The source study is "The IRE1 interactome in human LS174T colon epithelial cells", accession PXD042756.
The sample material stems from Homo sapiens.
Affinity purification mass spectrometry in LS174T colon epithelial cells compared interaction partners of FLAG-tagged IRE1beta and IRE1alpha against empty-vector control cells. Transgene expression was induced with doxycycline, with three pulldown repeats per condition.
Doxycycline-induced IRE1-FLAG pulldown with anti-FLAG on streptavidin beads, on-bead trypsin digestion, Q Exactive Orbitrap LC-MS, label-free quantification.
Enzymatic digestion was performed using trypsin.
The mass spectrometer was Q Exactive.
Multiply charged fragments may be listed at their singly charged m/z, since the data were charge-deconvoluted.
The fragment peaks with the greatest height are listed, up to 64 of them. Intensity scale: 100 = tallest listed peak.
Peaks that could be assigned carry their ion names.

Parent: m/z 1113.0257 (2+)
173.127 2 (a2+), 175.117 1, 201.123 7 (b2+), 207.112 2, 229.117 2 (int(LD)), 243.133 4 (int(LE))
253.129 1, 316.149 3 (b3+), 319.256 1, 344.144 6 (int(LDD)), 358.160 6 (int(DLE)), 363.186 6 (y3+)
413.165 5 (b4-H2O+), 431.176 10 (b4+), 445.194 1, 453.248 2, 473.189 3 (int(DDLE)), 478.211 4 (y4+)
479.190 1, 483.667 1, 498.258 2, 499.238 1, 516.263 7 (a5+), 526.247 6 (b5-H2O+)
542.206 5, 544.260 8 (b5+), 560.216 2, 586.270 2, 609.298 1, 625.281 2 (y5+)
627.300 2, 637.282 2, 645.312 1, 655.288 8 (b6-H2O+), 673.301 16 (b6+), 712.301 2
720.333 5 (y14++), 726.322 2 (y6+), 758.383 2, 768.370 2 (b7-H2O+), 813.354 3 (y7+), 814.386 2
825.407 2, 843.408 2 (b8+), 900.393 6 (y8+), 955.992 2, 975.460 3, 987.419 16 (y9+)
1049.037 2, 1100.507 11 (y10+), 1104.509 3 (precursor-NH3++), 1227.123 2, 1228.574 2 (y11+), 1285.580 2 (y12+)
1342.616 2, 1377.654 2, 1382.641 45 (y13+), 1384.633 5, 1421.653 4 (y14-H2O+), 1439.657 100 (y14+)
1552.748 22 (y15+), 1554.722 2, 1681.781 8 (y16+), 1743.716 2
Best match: SLDDLEIGPGQLSSSTFDSEK
Posterior probability: 99%
Elemental formula: C94H149N23O39 | Calculated monoisotopic mass: 2224.0383 Da | Explained intensity: 85% | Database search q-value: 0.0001 | Protein match: LIM domain and actin-binding protein 1 (LIMA1, Q9UHB6) | Residues: 230-250 | Termini: one end was not made by the enzyme